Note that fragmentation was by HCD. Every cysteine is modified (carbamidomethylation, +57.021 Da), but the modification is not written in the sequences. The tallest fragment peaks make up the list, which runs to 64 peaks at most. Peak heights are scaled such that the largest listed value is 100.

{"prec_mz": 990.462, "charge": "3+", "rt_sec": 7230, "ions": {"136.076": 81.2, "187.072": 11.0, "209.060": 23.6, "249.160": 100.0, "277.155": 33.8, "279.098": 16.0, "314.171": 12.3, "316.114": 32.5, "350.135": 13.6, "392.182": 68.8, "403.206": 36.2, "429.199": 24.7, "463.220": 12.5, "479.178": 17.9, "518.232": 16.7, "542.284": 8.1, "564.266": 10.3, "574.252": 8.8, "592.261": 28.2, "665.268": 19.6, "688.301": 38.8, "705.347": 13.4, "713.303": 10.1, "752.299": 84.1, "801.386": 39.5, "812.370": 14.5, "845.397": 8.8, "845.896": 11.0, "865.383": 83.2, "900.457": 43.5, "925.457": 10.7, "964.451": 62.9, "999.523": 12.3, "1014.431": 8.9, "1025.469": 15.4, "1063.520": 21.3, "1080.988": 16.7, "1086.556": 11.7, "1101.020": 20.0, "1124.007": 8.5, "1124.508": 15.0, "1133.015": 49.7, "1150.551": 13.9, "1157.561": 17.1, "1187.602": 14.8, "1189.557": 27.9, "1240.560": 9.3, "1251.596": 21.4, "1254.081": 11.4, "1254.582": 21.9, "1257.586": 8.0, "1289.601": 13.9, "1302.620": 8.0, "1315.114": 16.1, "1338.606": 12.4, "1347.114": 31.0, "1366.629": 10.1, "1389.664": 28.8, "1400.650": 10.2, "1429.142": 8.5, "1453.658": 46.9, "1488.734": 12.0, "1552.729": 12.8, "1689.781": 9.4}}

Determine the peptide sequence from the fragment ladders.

Precursor: m/z 990.462; charge: 3+; neutral mass: 2968.364 Da.

y ions read from the C-terminal end; the starting point is water plus a proton (19.018):
y(n) 403.206: +384.188 = residues left unassigned
y(n) 518.232: +115.026 = D
y(n) 665.268: +147.036 = M(+15.99)
y(n) 752.299: +87.031 = S
y(n) 865.383: +113.084 = L/I
y(n) 964.451: +99.068 = V
y(n) 1063.520: +99.069 = V
y(n) 1150.551: +87.031 = S
y(n) 1251.596: +101.045 = T
y(n) 1366.629: +115.033 = D
y(n) 1453.658: +87.029 = S
y(n) 1552.729: +99.071 = V
y(n) 1689.781: +137.052 = H
What remains between the final y ion and the whole peptide (MH+)? 1279.59 = residues left unassigned

b series, N-terminal end first, starting from the mass of a proton (1.007):
b2 277.155: +276.148 = perhaps L/I + Y (order unknown)
b3 392.182: +115.027 = D
b4 463.220: +71.038 = A
b5 592.261: +129.041 = E
b6 705.347: +113.086 = L/I

Across the two ladders, b 705.347 to the complement of y 1689.781: 575.25 = residues left unassigned

Reading, N- to C-terminus: {276.148}DAEL{575.25}HVSDTSVVLSM[Oxidation]D{384.188} (unresolved stretches are given as masses). L = Leu or Ile.

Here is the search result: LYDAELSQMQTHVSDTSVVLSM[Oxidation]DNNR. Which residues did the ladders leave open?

LY weighs 276.147, for the gap of 276.148.
SQMQT weighs 575.237, for the gap of 575.25.
NNR weighs 384.187, for the gap of 384.188.
Calculated mass 2968.354 Da; observed 2968.364 Da.

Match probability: 99%
Ion assignments:
- y3, 403.206
- y4, 518.232
- y5, 665.268
- y6, 752.299
- y7, 865.383
- y8, 964.451
- y9, 1063.520
- y10, 1150.551
- y11, 1251.596
- y12, 1366.629
- y13, 1453.658
- y14, 1552.729
- y15, 1689.781
- y15++, 845.397
- y18++, 1025.469
- y20++, 1133.015
- y21++, 1189.557
- y22++, 1254.081
- y23++, 1289.601
- y24++, 1347.114
- b2, 277.155
- b3, 392.182
- b4, 463.220
- b5, 592.261
- b6, 705.347
- y6-CH4SO, 688.301
- y7-CH4SO, 801.386
- y8-CH4SO, 900.457
- y9-CH4SO, 999.523
- y10-CH4SO, 1086.556
- y11-CH4SO, 1187.602
- y13-CH4SO, 1389.664
- y14-CH4SO, 1488.734
- y19-NH3++, 1080.988
- y20-H2O++, 1124.007
- y20-NH3++, 1124.508
- y21-CH4SO++, 1157.561
- y24-CH4SO++, 1315.114
- y24-NH3++, 1338.606
- b5-H2O, 574.252
- b20-NH3++, 1101.020
- a2, 249.160
- a5, 564.266
- int(DA), 187.072
- int(YD), 279.098
- int(AEL), 314.171
- int(DAE), 316.114
- int(YDA), 350.135
- int(DAEL), 429.199
- int(YDAE), 479.178
- Imm-Y, 136.076
- y15++ isotope, 845.896
- y22++ isotope, 1254.582